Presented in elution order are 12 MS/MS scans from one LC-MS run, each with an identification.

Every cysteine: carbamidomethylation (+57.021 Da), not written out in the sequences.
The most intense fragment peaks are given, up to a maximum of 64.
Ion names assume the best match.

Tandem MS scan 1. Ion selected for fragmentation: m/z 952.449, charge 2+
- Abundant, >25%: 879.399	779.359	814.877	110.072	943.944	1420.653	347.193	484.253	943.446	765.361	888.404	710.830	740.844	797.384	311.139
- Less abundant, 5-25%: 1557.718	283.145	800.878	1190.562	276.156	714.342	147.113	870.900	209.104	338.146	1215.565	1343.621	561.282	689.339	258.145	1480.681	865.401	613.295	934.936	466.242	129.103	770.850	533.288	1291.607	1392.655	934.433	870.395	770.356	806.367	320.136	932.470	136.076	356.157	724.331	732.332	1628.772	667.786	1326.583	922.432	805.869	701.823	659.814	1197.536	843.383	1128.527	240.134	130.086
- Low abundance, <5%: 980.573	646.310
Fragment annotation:
147.113 y1 +K
276.156 y2 +E
347.193 y3 +A
484.253 y4 +H
613.295 y5 +E
714.342 y6 +T
843.383 y7 +E
1128.527 y9 +RE
1215.565 y10 +S
1343.621 y11 +Q
1480.681 y12 +H
740.844 y12++
797.384 y13++ +L
311.139 b2 +YF
561.282 b4 +LH
689.339 b5 +Q
932.470 b7 +SR
1190.562 b9 +EE
1291.607 b10 +T
646.310 b10++
1420.653 b11 +E
710.830 b11++
1557.718 b12 +H
779.359 b12++
814.877 b13++ +A
879.399 b14++ +E
129.103 y1-H2O
130.086 y1-NH3
258.145 y2-H2O
466.242 y4-H2O
1326.583 y11-NH3
732.332 y12-NH3++
701.823 b11-H2O++
770.356 b12-H2O++
770.850 b12-NH3++
805.869 b13-H2O++
806.367 b13-NH3++
870.395 b14-H2O++
283.145 a2
533.288 a4
1392.655 a11
943.446 parent-H2O++
943.944 parent-NH3++
209.104 int. HA
320.136 int. EHA-H2O
338.146 int. EHA
110.072 immonium H
136.076 immonium Y
ID: YFLHQSREETEHAEK
Probability correct: 99%
Calculated monoisotopic mass: 1902.8860 Da
Protein: Ferritin, mitochondrial (FTMT, Q8N4E7)
Protein's organism: Homo sapiens
Measured neutral mass: 1902.883 Da
Stretches of unproven order: Y1-F2

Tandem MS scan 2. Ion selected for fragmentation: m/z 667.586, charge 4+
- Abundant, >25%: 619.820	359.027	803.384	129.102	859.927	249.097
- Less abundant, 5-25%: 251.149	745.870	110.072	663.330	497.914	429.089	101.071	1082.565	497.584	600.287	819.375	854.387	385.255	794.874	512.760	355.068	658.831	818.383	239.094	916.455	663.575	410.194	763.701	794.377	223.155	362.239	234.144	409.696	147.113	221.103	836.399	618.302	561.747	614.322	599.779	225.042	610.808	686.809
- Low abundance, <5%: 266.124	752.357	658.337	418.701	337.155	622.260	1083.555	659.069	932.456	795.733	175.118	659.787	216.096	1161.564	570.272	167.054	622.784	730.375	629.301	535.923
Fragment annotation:
147.113 y1 +K
234.144 y2 +S
362.239 y3 +K
614.322 y5 +HD
600.287 y10++
745.870 y12++ +YK
497.584 y12+++
803.384 y13++ +N(deam)
535.923 y13+++
859.927 y14++ +L
916.455 y15++ +L
763.701 y20+++
266.124 b2 +QH
836.399 b8
418.701 b8++
129.102 y1-H2O
794.377 y13-H2O++
794.874 y13-NH3++
249.097 b2-NH3
818.383 b8-H2O
819.375 b8-NH3
409.696 b8-H2O++
410.194 b8-NH3++
932.456 b9-NH3
101.071 a1
663.330 parent-NH3++++
216.096 int. SQ
223.155 int. HL-CO
251.149 int. HL
110.072 immonium H
497.914 y12+++ M+1
663.575 parent-NH3++++ M+1
ID: QHLGGSQQLLN(deam)YKQEGRDHDKSK
Probability correct: 99%
Calculated monoisotopic mass: 2666.3161 Da
Protein: Semenogelin-2 (SEMG2, Q02383)
Protein's organism: Homo sapiens
Measured neutral mass: 2666.315 Da
Stretches of unproven order: Q1-H2, G4-Q8, Y12-K13, Q14-D18, H19-D20

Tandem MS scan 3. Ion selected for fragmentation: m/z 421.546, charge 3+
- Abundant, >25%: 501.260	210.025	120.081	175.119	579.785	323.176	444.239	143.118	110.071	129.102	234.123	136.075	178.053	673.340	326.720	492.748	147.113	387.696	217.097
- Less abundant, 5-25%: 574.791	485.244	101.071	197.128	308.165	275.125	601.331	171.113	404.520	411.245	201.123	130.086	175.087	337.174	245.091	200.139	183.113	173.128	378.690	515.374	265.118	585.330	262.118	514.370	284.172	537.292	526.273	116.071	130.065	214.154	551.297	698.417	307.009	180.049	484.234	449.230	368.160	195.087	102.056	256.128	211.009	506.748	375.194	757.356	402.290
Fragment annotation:
175.119 y1 +R
375.194 y3 +AE
323.176 y5++ +NR
387.696 y6++ +E
444.239 y7++ +L
501.260 y8++ +N
574.791 y9++ +F
262.118 b2 +NF
757.356 y6-NH3
378.690 y6-H2O++
492.748 y8-NH3++
245.091 b2-NH3
234.123 a2
102.056 immonium E
120.081 immonium F
ID: NFNLENRAER
Probability correct: 99%
Calculated monoisotopic mass: 1261.6163 Da
Protein: NADH dehydrogenase [ubiquinone] 1 alpha subcomplex assembly factor 4 (NDUFAF4, Q9P032)
Protein's organism: Homo sapiens
Measured neutral mass: 1261.616 Da
Stretches of unproven order: N6-R7, A8-E9

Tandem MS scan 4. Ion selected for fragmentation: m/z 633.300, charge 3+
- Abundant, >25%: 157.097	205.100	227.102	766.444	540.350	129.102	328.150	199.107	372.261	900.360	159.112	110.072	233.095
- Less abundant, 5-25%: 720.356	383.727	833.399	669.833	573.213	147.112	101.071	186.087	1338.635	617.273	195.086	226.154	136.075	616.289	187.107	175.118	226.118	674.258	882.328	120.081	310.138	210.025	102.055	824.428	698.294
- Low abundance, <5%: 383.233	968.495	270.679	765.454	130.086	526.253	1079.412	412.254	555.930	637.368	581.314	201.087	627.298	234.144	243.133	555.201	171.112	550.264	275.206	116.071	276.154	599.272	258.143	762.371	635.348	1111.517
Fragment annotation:
147.112 y1 +K
275.206 y2 +K
372.261 y3 +P
540.350 y5 +PA
270.679 y5++
766.444 y7 +PQ(deam)
383.727 y7++
968.495 y9 +SD
1338.635 y13
669.833 y13++
720.356 y14++ +T
833.399 y16++ +PE
233.095 b2 +TM
129.102 y1-H2O
130.086 y1-NH3
205.100 a2
627.298 parent-H2O+++
310.138 int. PET-H2O
328.150 int. PET
526.253 int. PETPT
573.213 int. PTGDSD
102.055 immonium E
ID: TMPETPTGDSDPQ(deam)PAPKK
Probability correct: 99%
Calculated monoisotopic mass: 1896.8775 Da
Protein: Sperm protein associated with the nucleus on the X chromosome B1 (SPANXB1, Q9NS25)
Protein's organism: Homo sapiens
Measured neutral mass: 1896.878 Da
Stretches of unproven order: T1-M2, P3-E4, P6-D9, S10-D11, P12-Q13, P14-A15

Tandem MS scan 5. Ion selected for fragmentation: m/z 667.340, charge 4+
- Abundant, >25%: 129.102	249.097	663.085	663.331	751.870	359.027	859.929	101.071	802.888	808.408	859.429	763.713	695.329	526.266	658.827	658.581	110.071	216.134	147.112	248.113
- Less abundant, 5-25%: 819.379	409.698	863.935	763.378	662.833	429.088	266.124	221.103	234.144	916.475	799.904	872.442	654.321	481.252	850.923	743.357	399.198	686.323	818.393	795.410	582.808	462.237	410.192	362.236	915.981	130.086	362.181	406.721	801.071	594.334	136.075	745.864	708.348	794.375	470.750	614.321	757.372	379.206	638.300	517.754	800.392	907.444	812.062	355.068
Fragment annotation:
147.112 y1 +K
399.198 y3 +HD
638.300 y10++
695.329 y11++ +N
751.870 y12++ +L
808.408 y13++ +L
872.442 y14++ +Q
216.134 b2 +SK
481.252 b4 +QH
594.334 b5 +L
795.410 b8 +GGS
462.237 b9++ +Q
526.266 b10++ +Q
582.808 b11++ +L
129.102 y1-H2O
130.086 y1-NH3
686.323 y11-H2O++
743.357 y12-NH3++
799.904 y13-NH3++
863.935 y14-NH3++
517.754 b10-NH3++
662.833 parent-H2O++++
663.085 parent-NH3++++
379.206 int. QHL
101.071 immonium Q
110.071 immonium H
136.075 immonium Y
663.331 parent-NH3++++ M+1
ID: SKQHLGGSQQLLNYKQEGRDHDK
Probability correct: 99%
Calculated monoisotopic mass: 2665.3321 Da
Protein: Semenogelin-2 (SEMG2, Q02383)
Protein's organism: Homo sapiens
Measured neutral mass: 2665.331 Da
Stretches of unproven order: S1-K2, Q3-H4, G6-S8, Y14-D20, H21-D22

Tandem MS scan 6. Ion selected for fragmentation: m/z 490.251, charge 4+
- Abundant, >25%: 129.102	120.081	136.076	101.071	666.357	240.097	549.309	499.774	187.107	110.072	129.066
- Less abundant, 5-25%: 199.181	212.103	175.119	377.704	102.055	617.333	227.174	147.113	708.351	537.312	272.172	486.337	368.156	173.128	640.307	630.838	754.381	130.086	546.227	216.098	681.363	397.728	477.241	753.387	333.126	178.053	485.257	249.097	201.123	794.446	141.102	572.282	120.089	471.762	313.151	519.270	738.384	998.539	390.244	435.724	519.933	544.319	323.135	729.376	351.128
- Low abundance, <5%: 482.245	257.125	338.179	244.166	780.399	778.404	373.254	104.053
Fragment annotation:
147.113 y1 +K
390.244 y3 +SR
537.312 y4 +F
666.357 y5 +E
794.446 y6 +K
397.728 y6++
998.539 y8 +GF
499.774 y8++
549.309 y9++ +V
630.838 y10++ +Y
681.363 y11++ +T
738.384 y12++ +N
129.102 y1-H2O
130.086 y1-NH3
729.376 y12-H2O++
778.404 y13-NH3++
240.097 b2-H2O
368.156 b3-H2O
102.055 a1
212.103 int. PN
216.098 int. NT
257.125 int. QQ
313.151 int. PNT
101.071 immonium Q
120.081 immonium F
136.076 immonium Y
ID: EQQPNTYVGFKEFSRK
Probability correct: 99%
Calculated monoisotopic mass: 1956.9694 Da
Protein: High mobility group protein B4 (HMGB4, Q8WW32)
Protein's organism: Homo sapiens
Measured neutral mass: 1956.975 Da
Stretches of unproven order: E1-P4, G9-F10, S14-R15

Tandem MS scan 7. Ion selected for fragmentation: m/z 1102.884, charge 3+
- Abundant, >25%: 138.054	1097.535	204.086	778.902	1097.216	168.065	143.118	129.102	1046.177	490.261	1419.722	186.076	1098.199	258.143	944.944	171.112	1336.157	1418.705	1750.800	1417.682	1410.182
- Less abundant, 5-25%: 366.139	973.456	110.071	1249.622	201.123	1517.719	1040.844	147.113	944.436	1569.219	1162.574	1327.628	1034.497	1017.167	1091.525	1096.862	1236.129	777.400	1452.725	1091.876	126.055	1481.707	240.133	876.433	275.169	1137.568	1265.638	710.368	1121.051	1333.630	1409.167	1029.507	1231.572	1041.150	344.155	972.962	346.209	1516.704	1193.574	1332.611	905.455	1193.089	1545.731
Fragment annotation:
147.113 y1 +K
275.169 y2 +Q
346.209 y3 +A
490.261 y5 +SG
777.400 y8 +TSV
905.455 y9 +Q
1034.497 y10 +E
1162.574 y11 +K
1249.622 y12 +S
1419.722 y14 +GL
710.368 y14++
778.902 y15++ +H
1336.157 y24++
1417.682 y25++ +Y
1481.707 y26++ +Q
1017.167 y27+++ +S
1046.177 y28+++ +S
171.112 b2 +GI
258.143 b3 +S
1750.800 b15
944.436 b16++ +H
972.962 b17++ +G
1029.507 b18++ +L
1265.638 b22++
1409.167 b25++ +TSV
1452.725 b26++ +S
1516.704 b28++ +GA
129.102 y1-H2O
1327.628 y24-NH3++
240.133 b3-H2O
1193.089 b21-NH3++
143.118 a2
1096.862 parent-H2O+++
1097.216 parent-NH3+++
201.123 int. IS
344.155 int. SGAQ
110.071 immonium H
973.456 b17++ M+1
ID: GISSQYSNTEERLWVHGLSKEQTSVSGAQK
Probability correct: 99%
Calculated monoisotopic mass: 3305.6276 Da
Protein: Semenogelin-1 (SEMG1, P04279)
Protein's organism: Homo sapiens
Measured neutral mass: 3305.630 Da
Stretches of unproven order: G1-I2, S7-V15, T23-V25

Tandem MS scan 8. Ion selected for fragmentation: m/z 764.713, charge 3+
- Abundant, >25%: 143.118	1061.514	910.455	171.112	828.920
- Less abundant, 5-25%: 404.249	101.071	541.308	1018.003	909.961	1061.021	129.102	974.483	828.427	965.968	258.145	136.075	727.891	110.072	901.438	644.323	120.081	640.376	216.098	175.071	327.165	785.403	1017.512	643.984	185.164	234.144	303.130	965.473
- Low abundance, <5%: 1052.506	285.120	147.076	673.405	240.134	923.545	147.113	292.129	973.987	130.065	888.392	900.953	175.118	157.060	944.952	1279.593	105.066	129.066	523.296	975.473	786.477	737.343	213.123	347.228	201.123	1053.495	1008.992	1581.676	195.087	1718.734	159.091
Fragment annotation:
147.113 y1 +K
234.144 y2 +S
347.228 y3 +L
404.249 y4 +G
541.308 y5 +H
640.376 y6 +V
727.891 y12++
785.403 y13++ +N(deam)
828.920 y14++ +S
910.455 y15++ +Y
974.483 y16++ +Q
1018.003 y17++ +S
1061.514 y18++ +S
171.112 b2 +GI
258.145 b3 +S
944.952 b16++
129.102 y1-H2O
523.296 y5-H2O
901.438 y15-H2O++
965.473 y16-H2O++
965.968 y16-NH3++
1008.992 y17-H2O++
1052.506 y18-H2O++
240.134 b3-H2O
327.165 b4-H2O
143.118 a2
147.076 int. SS-CO
157.060 int. SS-H2O
175.071 int. SS
195.087 int. HG
201.123 int. IS
216.098 int. SQ
285.120 int. SSQ-H2O
292.129 int. QY
303.130 int. SSQ
101.071 immonium Q
110.072 immonium H
136.075 immonium Y
159.091 immonium W
ID: GISSQYSN(deam)TEERLWVHGLSK
Probability correct: 98%
Calculated monoisotopic mass: 2291.1182 Da
Protein: Semenogelin-1 (SEMG1, P04279)
Protein's organism: Homo sapiens
Measured neutral mass: 2291.117 Da
Stretches of unproven order: G1-I2, T9-W14

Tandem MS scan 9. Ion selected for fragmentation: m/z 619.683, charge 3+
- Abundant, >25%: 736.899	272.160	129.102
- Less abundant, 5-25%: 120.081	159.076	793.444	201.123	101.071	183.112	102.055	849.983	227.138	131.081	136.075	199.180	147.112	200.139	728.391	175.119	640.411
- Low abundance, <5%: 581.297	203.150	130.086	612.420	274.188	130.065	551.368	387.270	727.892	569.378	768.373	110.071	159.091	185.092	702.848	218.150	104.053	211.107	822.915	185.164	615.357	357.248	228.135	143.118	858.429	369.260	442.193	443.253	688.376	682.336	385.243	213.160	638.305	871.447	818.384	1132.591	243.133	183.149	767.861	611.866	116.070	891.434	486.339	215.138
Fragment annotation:
175.119 y1 +R
615.357 y5
688.376 y11++
736.899 y12++ +P
793.444 y13++ +I
849.983 y14++ +L
159.076 b2 +SA
272.160 b3 +L
385.243 b4 +I
727.892 y12-H2O++
728.391 y12-NH3++
131.081 a2
357.248 a4
185.092 int. PS
215.138 int. LE-CO
243.133 int. LE
101.071 immonium Q
102.055 immonium E
120.081 immonium F
ID: SALIPSRFQLEQLQAR
Probability correct: 90%
Calculated monoisotopic mass: 1856.0268 Da
Protein: Izumo sperm-egg fusion protein 2 (IZUMO2, Q6UXV1)
Protein's organism: Homo sapiens
Measured neutral mass: 1856.027 Da
Stretches of unproven order: S1-A2, S6-E11, Q12-A15

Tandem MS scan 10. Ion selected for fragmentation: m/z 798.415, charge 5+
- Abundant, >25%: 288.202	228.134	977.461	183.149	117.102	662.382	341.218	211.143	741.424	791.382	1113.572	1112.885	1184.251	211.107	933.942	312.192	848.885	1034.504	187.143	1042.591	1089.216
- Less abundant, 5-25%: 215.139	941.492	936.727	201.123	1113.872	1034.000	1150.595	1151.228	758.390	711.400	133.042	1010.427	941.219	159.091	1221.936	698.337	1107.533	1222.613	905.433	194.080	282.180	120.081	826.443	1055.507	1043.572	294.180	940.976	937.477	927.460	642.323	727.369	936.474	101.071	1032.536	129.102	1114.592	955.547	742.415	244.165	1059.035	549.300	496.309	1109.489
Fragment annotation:
288.202 y2 +LR
698.337 y12++
791.382 y13++ +W
848.885 y14++ +D
905.433 y15++ +L
933.942 y16++ +G
977.461 y17++ +S
1034.000 y18++ +L
727.369 y19+++ +L
1055.507 y28+++
1089.216 y29+++ +T
1112.885 y30+++ +A
1150.595 y31+++ +L
1184.251 y32+++ +T
1221.936 y33+++ +L
228.134 b2 +VQ
1034.504 y9-NH3
211.107 b2-NH3
183.149 int. PL-CO
187.143 int. LT-CO
201.123 int. TV
211.143 int. PL
215.139 int. LT
294.180 int. PLT-H2O
312.192 int. PLT
496.309 int. PLTLA
101.071 immonium Q
133.042 immonium C(cam)
159.091 immonium W
ID: VQPLTLATTNVRPGTVCLLSGLDWSQENSGRHPDLR
Probability correct: 90%
Calculated monoisotopic mass: 3987.0385 Da
Protein: Probable inactive serine protease 37 (PRSS37, A4D1T9)
Protein's organism: Homo sapiens
Measured neutral mass: 3987.039 Da
Stretches of unproven order: V1-Q2, T9-C17, S25-D34, L35-R36

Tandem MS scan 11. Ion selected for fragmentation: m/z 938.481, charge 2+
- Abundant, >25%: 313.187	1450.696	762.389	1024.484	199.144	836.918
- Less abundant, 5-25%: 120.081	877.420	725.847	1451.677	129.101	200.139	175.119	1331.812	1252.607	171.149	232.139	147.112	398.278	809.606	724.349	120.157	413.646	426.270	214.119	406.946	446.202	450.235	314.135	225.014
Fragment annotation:
175.119 y1 +R
232.139 y2 +G
762.389 y7
877.420 y8 +N(deam)
1024.484 y9 +F
1252.607 y11 +DL
1450.696 y13 +PT
725.847 y13++
199.144 b2 +VV
313.187 b3 +N
426.270 b4 +L
171.149 a2
398.278 a4
214.119 int. VN
314.135 int. PTD
120.081 immonium F
ID: VVNLPTDLFN(deam)SVMNVGR
Probability correct: 98%
Calculated monoisotopic mass: 1874.9560 Da
Measured neutral mass: 1874.947 Da
Stretches of unproven order: P5-T6, D7-L8, S11-V15

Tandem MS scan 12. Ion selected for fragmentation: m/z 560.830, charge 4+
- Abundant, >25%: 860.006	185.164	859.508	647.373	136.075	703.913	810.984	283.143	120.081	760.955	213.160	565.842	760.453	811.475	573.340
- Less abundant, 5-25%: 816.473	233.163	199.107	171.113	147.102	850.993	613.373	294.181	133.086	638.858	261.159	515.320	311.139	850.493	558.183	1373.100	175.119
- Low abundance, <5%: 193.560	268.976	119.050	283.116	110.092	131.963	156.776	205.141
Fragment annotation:
175.119 y1 +R
613.373 y6
515.320 y9++ +LFR
565.842 y10++ +T
647.373 y11++ +Y
703.913 y12++ +L
760.453 y13++ +L
810.984 y14++ +T
859.508 y15++ +P
573.340 y15+++
213.160 b2 +VL
638.858 y11-NH3++
850.493 y15-H2O++
850.993 y15-NH3++
816.473 b7-H2O
185.164 a2
171.113 int. PT-CO
199.107 int. PT
233.163 int. LF-CO
261.159 int. LF
283.143 int. FY-CO
311.139 int. FY
120.081 immonium F
136.075 immonium Y
760.955 y13++ M+1
860.006 y15++ M+1
ID: VLFYPTLLYTLFRGKVPGR
Probability correct: 99%
Calculated monoisotopic mass: 2239.2881 Da
Protein: Phosphatidylglycerophosphatase and protein-tyrosine phosphatase 1 (PTPMT1, Q8WUK0)
Protein's organism: Homo sapiens
Measured neutral mass: 2239.291 Da
Stretches of unproven order: V1-L2, F3-Y4, L11-R13, G14-G18

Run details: The biological material was derived from Homo sapiens. Sample conditions: material: ejaculated spermatozoa. The digestion used trypsin. Precursor fragmentation: HCD.